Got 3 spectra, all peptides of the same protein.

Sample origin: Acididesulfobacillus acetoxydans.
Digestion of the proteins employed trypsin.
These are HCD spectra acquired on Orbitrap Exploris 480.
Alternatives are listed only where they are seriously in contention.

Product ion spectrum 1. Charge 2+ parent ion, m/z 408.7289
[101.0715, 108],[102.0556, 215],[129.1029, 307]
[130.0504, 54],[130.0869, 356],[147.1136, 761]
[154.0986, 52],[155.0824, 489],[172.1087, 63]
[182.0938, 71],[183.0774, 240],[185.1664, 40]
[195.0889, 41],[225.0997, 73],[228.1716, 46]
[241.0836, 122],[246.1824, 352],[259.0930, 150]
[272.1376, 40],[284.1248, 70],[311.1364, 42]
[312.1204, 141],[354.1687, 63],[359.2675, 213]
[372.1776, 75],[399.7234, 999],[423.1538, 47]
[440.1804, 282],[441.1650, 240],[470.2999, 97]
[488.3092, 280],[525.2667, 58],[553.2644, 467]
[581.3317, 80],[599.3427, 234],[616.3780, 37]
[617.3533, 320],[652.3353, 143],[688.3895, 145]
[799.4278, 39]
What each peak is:
147.1136  y_1 +K
246.1824  y_2 +V
359.2675  y_3 +L
488.3092  y_4 +E
617.3533  y_5 +E
688.3895  y_6 +A
129.1029  y_1-H2O
130.0869  y_1-NH3
228.1716  y_2-H2O
470.2999  y_4-H2O
599.3427  y_5-H2O
182.0938  b_2-H2O
183.0774  b_2-NH3
311.1364  b_3-H2O
312.1204  b_3-NH3
440.1804  b_4-H2O
441.1650  b_4-NH3
553.2644  b_5-H2O
652.3353  b_6-H2O
101.0715  a_1
172.1087  a_2
399.7234  parent-H2O++
241.0836  internal EE-H2O
259.0930  internal EE
354.1687  internal EEL-H2O
372.1776  internal EEL
102.0556  immonium E
Putative peptide: QAEELVK (confidence 0.99)

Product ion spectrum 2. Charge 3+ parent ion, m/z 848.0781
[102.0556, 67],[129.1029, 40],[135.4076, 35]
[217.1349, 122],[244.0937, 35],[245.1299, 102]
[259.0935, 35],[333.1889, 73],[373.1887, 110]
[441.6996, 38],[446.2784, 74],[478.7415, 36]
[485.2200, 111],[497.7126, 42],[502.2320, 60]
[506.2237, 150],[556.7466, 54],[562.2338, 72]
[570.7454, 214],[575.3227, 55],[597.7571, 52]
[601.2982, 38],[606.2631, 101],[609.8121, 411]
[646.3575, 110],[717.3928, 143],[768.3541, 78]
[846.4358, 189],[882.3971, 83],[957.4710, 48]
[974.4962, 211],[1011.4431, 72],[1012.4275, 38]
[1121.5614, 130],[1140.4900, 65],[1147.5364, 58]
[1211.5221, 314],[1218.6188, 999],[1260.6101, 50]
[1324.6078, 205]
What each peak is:
333.1889  y_3 +GTR
446.2784  y_4 +I
575.3227  y_5 +E
646.3575  y_6 +A
717.3928  y_7 +A
846.4358  y_8 +E
974.4962  y_9 +Q
1121.5614  y_10 +F
1218.6188  y_11 +P
609.8121  y_11++
485.2200  b_4
768.3541  b_6 +PW
882.3971  b_7 +N
441.6996  b_7++
1011.4431  b_8 +E
506.2237  b_8++
1140.4900  b_9 +E
570.7454  b_9++
1211.5221  b_10 +A
606.2631  b_10++
1324.6078  b_11 +I
957.4710  y_9-NH3
478.7415  y_9-H2O++
601.2982  y_11-NH3++
497.7126  b_8-NH3++
562.2338  b_9-NH3++
597.7571  b_10-NH3++
1260.6101  b_11-CH4SO
217.1349  internal PF-CO
244.0937  internal NE
245.1299  internal PF
259.0935  internal EE
373.1887  internal PFQ
502.2320  internal PFQE
102.0556  immonium E
Putative peptide: M[Oxidation]VHTPWNEEAIPFQEAAEIGTR (confidence 0.99)

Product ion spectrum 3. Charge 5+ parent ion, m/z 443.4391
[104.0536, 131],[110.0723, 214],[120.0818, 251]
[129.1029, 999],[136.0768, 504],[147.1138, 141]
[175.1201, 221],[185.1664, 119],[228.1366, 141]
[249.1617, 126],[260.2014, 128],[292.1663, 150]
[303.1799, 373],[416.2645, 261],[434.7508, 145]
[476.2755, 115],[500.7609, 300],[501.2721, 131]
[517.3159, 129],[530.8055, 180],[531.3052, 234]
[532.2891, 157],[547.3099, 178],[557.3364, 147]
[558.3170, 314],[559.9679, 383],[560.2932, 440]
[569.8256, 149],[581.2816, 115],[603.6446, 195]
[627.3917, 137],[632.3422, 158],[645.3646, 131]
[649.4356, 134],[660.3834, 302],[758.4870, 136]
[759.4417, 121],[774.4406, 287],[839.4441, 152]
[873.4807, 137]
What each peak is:
175.1201  y_1 +R
303.1799  y_2 +Q
416.2645  y_3 +L
517.3159  y_4 +T
632.3422  y_5 +D
873.4807  y_7 +LQ
569.8256  y_9++ +HK
839.4441  y_14++
559.9679  y_14+++
603.6446  y_15+++ +M
249.1617  a_2
104.0536  immonium M
110.0723  immonium H
136.0768  immonium Y
Putative peptide: LYKMPENAQHKLQDTLQR (confidence 0.99)

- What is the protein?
  Stage IV sporulation protein A (DEACI_2607, A0A8S0Y3G1).

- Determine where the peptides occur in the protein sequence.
  MVHTPWNEEAIPFQEAAEIGTR (119-140), QAEELVK (422-428), LYKMPENAQHKLQDTLQR (463-480).

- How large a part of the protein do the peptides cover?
  They account for 47 of the protein's 494 residues (10%).